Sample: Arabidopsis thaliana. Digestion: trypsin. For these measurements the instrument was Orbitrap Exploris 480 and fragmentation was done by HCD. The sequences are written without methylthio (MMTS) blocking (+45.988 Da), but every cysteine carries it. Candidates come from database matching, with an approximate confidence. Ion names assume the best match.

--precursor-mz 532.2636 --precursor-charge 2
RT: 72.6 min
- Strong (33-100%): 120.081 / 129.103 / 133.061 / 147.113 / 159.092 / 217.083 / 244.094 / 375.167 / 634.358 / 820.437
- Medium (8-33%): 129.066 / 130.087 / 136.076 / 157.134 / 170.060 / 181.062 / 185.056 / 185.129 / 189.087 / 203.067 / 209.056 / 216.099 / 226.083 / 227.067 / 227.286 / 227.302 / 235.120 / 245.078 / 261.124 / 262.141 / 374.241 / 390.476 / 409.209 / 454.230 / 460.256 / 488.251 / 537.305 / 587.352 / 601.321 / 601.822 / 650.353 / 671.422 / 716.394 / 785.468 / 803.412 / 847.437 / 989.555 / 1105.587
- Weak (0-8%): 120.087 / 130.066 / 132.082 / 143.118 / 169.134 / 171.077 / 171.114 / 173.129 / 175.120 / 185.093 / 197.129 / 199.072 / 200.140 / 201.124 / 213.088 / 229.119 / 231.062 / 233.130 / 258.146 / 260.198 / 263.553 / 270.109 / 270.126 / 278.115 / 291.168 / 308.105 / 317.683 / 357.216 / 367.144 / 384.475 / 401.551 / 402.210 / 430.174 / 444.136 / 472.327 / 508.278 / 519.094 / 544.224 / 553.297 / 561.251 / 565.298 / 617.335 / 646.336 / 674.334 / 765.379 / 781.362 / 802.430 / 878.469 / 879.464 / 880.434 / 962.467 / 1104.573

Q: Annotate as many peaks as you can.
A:
ion	m/z
y1 +K	147.113
y2 +I	260.198
y3 +N	374.241
y4 +Y	537.305
y5 +P	634.358
y5++	317.683
y6 +W	820.437
b2 +DQ	244.094
b3 +W	430.174
y1-H2O	129.103
y1-NH3	130.087
y3-NH3	357.216
y5-NH3	617.335
y6-NH3	803.412
y6-NH3++	402.210
b2-H2O	226.083
b2-NH3	227.067
a2	216.099
internal-PYN	375.167
internal-PYNI	488.251
internal-WPYN	561.251
immonium Y	136.076
immonium W	159.092

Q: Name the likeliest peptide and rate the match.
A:
#1 DQWPYNIK	0.99

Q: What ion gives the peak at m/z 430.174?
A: m/z 430.174 represents b3, namely the first 3 residues (DQW), charge 1+.